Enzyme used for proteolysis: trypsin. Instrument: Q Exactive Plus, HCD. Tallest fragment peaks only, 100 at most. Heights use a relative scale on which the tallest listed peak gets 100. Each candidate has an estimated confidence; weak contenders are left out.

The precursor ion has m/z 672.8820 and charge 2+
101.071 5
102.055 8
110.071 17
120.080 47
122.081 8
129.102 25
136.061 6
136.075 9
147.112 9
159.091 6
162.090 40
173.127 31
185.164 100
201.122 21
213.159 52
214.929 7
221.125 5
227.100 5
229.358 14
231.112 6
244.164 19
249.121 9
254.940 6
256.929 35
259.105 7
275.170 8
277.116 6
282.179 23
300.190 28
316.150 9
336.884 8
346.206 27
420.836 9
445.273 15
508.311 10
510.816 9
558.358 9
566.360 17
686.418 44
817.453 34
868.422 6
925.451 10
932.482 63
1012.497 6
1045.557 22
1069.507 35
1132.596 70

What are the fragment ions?
y1 +K 147.112
y3 +GA 275.170
y4 +A 346.206
y5 +V 445.273
y6 +L 558.358
y8 +GA 686.418
y9 +M 817.453
y10 +D 932.482
y11 +L 1045.557
y12 +S 1132.596
b2 +VL 213.159
b3 +S 300.190
y1-H2O 129.102
y2-NH3 201.122
b3-H2O 282.179
a2 185.164
int SLD 316.150

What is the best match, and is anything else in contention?
VLSLDMGALVAGAK (confident)

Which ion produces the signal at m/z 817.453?
The peak at m/z 817.453 is y9: the last 9 residues (MGALVAGAK), charge 1+.

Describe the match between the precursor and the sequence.
The calculated m/z comes out at 672.8814, for an error of +0.9 ppm.

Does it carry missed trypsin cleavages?
There are none.

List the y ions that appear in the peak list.
y1, y3, y4, y5, y6, y8, y9, y10, y11 and y12.